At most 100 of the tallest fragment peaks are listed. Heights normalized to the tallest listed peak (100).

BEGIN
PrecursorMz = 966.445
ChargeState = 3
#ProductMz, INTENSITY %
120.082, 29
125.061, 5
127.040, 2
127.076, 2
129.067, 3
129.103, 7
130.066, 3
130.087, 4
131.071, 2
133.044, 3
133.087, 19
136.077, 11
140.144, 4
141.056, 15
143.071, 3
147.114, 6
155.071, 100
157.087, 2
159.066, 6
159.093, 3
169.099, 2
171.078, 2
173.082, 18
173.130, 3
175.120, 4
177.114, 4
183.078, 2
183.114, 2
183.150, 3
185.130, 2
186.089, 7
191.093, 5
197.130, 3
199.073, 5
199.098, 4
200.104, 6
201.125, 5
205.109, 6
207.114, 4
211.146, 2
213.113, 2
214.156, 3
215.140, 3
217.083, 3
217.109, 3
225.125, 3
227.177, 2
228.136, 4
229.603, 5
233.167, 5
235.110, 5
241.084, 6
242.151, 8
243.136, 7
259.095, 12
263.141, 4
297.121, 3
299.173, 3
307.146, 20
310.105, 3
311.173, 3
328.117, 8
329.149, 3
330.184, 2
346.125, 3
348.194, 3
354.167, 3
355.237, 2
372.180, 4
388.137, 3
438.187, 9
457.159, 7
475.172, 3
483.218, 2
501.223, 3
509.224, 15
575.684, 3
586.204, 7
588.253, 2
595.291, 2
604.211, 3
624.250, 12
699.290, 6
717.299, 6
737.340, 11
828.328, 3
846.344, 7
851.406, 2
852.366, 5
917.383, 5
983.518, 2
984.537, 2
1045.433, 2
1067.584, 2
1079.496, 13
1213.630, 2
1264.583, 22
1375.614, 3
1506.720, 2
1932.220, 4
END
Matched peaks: 120.08 F immonium | 129.10 y1-H2O | 130.09 y1-NH3 | 133.04 C(cam) immonium | 147.11 y1 | 199.07 b2-H2O | 217.08 b2 | 299.17 LQG internal | 307.15 y2 | 328.12 b3-H2O | 329.15 EAQ internal | 330.18 ISF-H2O internal | 346.13 b3 | 348.19 ISF internal | 354.17 EEL-H2O internal | 372.18 EEL internal | 388.14 EEE internal | 438.19 y3 | 457.16 b4-H2O | 475.17 b4 | 501.22 EEEL internal | 509.22 y4 | 586.20 b5-H2O | 604.21 b5 | 624.25 y5 | 699.29 b6-H2O | 717.30 b6 | 737.34 y6 | 828.33 b7-H2O | 846.34 b7 | 851.41 y22(3+) | 852.37 y7 | 917.38 b8 | 1045.43 b9 | 1079.50 y9 | 1264.58 y11 | 1375.61 b12-NH3
Top candidate: ESEEELEAQISFLQGQLNDLDAMC(cam)K (confident)
Modified residues: carbamidomethylation on C24
Molecular formula: C121H193N31O47S2
Calculated monoisotopic mass: 2896.3107 Da
Cleavages seen: 17 of 24
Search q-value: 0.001
Source protein: TBC1 domain family member 5 (TBC1D5, Q92609)
Protein positions: 583-607
Observed mass: 2896.313 Da

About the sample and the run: Origin (species): Homo sapiens. Proximity-labelling proteomics to find proteins interacting with the Kv1.3 potassium channel in Jurkat T cells. TurboID was fused to the N or C terminus of Kv1.3, or to a C-terminal fusion lacking the PDZ-binding motif, and stably expressed. Biotinylated proteins (streptavidin pull-down) and whole-cell proteomes were compared with untransduced control cells (n=3 per group). Recorded for this sample: strain: Jurkat clone E6-1; material: cells; medium: RPMI-1640 with 10% FBS. enzyme=trypsin. What were the spectra measured on? Q Exactive. Peaks come from MaxQuant's processed lists, in which most multiply charged fragments are given as 1+.